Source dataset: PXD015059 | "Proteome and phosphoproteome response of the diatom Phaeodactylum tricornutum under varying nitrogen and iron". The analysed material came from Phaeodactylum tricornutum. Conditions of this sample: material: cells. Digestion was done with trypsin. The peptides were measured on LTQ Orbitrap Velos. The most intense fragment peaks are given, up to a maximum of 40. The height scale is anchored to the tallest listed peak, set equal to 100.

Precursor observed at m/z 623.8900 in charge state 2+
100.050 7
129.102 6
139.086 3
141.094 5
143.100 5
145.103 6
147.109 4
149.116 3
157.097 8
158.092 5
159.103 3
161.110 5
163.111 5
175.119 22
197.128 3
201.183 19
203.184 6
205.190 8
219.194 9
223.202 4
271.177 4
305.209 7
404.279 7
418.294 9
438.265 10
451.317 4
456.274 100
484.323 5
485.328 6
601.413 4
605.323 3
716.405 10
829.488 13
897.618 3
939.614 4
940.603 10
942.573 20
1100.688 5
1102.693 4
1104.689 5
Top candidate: (+304.21)-IISNINLR
Estimated probability: 90%
PTMs: an iTRAQ 8-plex tag on the N-terminus
Theoretical neutral mass: 1245.7712 Da
Mass error: -4.6 ppm
From protein: Ribosomal protein S10 (rps10, F1DGN3)
Observed mass: 1245.765 Da
Fragment assignments:
100.050 7 none
129.102 6 none
139.086 3 none
141.094 5 none
143.100 5 none
145.103 6 none
147.109 4 none
149.116 3 none
157.097 8 none
158.092 5 y1-NH3
159.103 3 none
161.110 5 none
163.111 5 none
175.119 22 y1
197.128 3 none
201.183 19 none
203.184 6 none
205.190 8 none
219.194 9 none
223.202 4 none
271.177 4 y2-NH3
305.209 7 none
404.279 7 none
418.294 9 b1
438.265 10 none
451.317 4 none
456.274 100 none
484.323 5 none
485.328 6 none
601.413 4 none
605.323 3 none
716.405 10 y6
829.488 13 y7
897.618 3 none
939.614 4 none
940.603 10 none
942.573 20 b6-NH3
1100.688 5 none
1102.693 4 none
1104.689 5 none